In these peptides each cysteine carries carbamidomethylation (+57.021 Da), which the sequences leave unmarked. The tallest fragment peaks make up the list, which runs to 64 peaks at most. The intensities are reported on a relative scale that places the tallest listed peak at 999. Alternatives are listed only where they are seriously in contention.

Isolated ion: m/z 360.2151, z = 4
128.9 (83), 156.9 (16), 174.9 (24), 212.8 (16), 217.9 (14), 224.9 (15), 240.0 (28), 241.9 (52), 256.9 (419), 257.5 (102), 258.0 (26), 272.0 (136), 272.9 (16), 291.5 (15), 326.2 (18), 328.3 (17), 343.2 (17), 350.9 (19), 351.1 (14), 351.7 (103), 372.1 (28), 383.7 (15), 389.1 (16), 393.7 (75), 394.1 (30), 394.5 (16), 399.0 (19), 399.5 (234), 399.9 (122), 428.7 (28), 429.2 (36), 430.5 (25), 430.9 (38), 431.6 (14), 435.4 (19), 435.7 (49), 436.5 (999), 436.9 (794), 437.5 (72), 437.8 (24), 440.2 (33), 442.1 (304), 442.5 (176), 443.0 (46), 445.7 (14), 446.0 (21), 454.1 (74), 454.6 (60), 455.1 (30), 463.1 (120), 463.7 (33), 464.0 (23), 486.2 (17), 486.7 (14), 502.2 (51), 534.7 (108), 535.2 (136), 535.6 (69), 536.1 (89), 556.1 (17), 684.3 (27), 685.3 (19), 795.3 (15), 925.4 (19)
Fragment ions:
174.9,y1
272.0,y2
256.9,y4(2+)
372.1,y6(2+)
428.7,y7(2+)
535.2,y9(2+)
399.5,y10(3+)
442.1,y11(3+)
241.9,b2
463.1,b8(2+)
454.1,b8-H2O(2+)
Leading candidate: LQKPDITELKPR 0.99
Formula: C64H112N18O19; Monoisotopic mass: 1436.8351 Da; Intensity explained: 29%; Bond coverage: 8 of 11; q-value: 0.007; Observed mass: 1436.831 Da; Stretches of unproven order: P4-D5, T7-E8, L9-K10

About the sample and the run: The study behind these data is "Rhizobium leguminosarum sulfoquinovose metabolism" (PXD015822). Sample: Rhizobium cf. leguminosarum. Experimental condition: material: whole cell lysate; treatment: sulfoquinovose. The digestion used trypsin. Spectra were acquired by CID fragmentation; the instrument was LTQ Orbitrap Elite. MS2 resolution: low (0.5 m/z tolerance).